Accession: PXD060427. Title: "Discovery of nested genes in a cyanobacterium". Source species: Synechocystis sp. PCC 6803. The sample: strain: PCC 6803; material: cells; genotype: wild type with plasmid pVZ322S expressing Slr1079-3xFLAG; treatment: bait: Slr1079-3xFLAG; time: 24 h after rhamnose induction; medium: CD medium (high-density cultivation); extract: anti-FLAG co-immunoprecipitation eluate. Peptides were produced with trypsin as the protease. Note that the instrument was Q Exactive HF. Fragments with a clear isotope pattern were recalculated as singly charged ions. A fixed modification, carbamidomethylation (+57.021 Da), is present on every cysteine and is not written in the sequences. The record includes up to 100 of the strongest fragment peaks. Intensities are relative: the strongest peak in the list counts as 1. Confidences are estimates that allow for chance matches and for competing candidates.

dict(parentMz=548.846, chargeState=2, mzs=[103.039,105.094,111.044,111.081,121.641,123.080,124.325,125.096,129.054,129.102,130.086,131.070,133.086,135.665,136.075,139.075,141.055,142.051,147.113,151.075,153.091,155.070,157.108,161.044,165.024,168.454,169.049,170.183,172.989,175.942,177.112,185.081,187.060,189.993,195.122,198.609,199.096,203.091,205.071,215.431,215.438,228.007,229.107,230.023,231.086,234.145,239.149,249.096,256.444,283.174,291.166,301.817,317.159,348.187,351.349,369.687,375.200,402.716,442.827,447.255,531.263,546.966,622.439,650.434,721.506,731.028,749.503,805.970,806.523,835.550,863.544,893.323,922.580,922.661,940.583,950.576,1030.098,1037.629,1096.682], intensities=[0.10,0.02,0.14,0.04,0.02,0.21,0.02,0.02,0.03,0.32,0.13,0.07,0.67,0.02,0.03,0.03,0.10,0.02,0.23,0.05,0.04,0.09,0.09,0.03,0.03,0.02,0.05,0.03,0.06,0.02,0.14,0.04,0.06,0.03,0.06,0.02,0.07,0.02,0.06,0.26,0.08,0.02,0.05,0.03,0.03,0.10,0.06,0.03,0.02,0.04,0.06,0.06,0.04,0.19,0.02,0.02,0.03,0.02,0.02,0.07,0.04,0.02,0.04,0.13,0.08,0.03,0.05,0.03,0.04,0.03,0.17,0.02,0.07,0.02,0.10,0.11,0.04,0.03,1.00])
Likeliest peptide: RPLVAIVGGSK
Confidence: 0.99
Modified residues: none
Formula: C49H89N15O13
Cleavages seen: 6 of 10
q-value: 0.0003
Protein: Phosphoglycerate kinase (pgk, P74421)
Protein's organism: Synechocystis sp.
Residues whose order the peaks leave open: P2-I6
Annotation: 147.11 = y1; 234.15 = y2; 291.17 = y3; 348.19 = y4; 447.26 = y5; 940.58 = y10; 650.43 = b6; 749.50 = b7; 806.52 = b8; 863.54 = b9; 950.58 = b10; 129.10 = y1-H2O; 130.09 = y1-NH3; 622.44 = a6; 721.51 = a7; 835.55 = a9; 922.58 = a10; 1096.68 = p